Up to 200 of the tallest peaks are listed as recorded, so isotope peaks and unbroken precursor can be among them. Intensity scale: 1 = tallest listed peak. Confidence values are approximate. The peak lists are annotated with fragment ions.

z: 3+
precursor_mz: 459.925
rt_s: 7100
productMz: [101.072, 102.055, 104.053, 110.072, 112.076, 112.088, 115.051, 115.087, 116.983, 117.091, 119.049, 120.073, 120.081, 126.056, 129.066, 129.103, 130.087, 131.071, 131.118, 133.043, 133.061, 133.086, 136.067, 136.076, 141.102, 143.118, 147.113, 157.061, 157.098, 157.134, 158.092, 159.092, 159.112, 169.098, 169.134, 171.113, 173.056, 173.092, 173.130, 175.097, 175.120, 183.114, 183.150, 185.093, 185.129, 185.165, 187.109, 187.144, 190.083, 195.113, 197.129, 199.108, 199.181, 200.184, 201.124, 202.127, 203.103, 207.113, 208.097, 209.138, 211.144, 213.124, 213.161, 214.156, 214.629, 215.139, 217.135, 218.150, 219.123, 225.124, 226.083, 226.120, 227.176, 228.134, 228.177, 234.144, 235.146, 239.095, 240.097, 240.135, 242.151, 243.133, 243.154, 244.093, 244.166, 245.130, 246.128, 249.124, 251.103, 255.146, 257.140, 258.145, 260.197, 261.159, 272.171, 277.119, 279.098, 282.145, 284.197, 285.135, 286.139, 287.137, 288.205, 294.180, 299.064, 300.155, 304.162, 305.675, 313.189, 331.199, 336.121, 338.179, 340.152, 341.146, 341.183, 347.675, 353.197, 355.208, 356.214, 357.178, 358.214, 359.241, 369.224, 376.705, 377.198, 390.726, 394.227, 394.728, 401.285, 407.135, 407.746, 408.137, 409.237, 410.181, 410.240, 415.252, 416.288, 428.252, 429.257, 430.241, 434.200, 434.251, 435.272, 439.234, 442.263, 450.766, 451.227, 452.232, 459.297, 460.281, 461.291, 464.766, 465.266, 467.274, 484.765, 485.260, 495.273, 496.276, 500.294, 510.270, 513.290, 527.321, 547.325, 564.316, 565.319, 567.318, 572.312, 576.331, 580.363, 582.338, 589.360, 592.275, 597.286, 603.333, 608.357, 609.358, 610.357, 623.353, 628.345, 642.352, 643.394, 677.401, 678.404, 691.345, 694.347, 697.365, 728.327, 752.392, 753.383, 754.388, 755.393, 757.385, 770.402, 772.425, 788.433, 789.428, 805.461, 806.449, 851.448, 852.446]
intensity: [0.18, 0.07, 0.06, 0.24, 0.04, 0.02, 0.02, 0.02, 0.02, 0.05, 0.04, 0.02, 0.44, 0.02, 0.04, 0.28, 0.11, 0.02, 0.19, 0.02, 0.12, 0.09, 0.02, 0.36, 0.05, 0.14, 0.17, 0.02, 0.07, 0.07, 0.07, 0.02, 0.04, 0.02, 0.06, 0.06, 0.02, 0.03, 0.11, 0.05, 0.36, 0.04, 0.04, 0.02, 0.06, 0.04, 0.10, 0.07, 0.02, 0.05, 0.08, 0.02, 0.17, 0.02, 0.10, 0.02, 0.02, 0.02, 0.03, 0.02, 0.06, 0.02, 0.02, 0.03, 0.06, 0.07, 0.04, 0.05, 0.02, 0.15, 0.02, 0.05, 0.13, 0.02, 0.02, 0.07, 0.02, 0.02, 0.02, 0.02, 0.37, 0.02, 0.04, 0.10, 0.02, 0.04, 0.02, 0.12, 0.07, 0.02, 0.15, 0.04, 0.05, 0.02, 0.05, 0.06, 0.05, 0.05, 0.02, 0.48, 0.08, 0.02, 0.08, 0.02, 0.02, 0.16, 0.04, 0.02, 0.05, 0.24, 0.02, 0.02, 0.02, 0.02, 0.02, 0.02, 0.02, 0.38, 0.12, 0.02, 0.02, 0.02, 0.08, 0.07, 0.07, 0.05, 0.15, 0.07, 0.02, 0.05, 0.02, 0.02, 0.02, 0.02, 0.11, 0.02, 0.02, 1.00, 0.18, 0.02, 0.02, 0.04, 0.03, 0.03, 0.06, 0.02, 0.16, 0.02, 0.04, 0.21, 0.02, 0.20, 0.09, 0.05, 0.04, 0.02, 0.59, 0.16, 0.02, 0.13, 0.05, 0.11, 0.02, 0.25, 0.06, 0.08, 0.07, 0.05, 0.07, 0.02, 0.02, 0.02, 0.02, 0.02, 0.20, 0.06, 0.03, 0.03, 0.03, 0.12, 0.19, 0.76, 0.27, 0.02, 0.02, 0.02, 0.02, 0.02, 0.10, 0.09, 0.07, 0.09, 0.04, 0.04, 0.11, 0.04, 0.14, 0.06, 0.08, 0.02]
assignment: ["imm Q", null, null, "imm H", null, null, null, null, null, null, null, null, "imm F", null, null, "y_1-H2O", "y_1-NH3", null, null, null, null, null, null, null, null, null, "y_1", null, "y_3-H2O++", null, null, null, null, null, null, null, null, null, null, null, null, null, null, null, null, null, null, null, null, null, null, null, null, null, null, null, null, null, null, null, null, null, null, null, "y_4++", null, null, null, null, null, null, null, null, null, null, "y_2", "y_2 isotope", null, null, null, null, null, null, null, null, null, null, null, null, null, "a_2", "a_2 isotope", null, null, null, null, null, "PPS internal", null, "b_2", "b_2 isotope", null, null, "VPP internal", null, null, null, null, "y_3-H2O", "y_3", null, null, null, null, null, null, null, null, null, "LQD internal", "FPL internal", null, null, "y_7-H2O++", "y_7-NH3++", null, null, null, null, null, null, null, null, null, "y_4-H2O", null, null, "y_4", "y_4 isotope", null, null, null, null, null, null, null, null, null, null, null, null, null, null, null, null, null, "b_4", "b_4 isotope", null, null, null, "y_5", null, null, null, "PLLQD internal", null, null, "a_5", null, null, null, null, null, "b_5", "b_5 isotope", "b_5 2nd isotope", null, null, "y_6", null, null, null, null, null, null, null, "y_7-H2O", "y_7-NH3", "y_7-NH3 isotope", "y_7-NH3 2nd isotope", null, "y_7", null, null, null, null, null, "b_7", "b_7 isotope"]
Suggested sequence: HFPLLQDVPPSK (prob. 99%)
Modified residues: none | Share of listed intensity explained: 37% | Order taken from the database: H1-F2, P3-L4

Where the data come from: The sample was prepared from Homo sapiens. Recorded for this sample: material: colorectal tissue, microdissected cells (FFPE); clinical group: cancer. The sample was digested using trypsin. MS/MS fragmentation: HCD.